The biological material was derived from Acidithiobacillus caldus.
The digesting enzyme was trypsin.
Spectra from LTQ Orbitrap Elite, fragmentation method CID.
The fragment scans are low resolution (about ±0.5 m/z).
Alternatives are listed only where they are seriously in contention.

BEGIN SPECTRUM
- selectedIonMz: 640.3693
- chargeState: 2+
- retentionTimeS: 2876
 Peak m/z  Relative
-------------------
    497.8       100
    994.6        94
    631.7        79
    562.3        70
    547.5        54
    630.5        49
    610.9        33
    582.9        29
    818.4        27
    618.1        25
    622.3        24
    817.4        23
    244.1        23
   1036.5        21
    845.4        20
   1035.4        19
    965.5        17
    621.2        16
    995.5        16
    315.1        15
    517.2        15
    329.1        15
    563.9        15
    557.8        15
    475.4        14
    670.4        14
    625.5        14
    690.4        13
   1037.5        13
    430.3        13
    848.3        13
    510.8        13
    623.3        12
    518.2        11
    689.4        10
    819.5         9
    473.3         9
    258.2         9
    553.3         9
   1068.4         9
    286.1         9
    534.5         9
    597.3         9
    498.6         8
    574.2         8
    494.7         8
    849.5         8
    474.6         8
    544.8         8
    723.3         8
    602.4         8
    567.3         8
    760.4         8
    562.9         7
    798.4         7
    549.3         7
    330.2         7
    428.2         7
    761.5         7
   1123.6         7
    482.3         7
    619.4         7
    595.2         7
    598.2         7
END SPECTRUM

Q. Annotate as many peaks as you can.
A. 244.1: y2+, 258.2: a3+, 286.1: b3+, 315.1: y3+, 428.2: y4+, 482.3: b5+, 497.8: y9++, 562.3: y10++, 631.7: p-H2O++, 670.4: y6+, 723.3: b7+, 798.4: y7+, 965.5: b9+, 994.6: y9+, 995.5: y9+ isotope, 1036.5: b10+, 1037.5: b10+ isotope, 1123.6: y10+

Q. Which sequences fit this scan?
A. GVEPVQLEIAPK 0.99

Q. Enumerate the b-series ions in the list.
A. b3, b5, b7, b9 and b10.

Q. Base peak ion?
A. The m/z 497.8 peak is y9++, meaning the last 9 residues (PVQLEIAPK), charge 2+.

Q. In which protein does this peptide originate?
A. Uncharacterized protein (BAE27_09435, A0A1E7YLQ5), residues 77 to 88.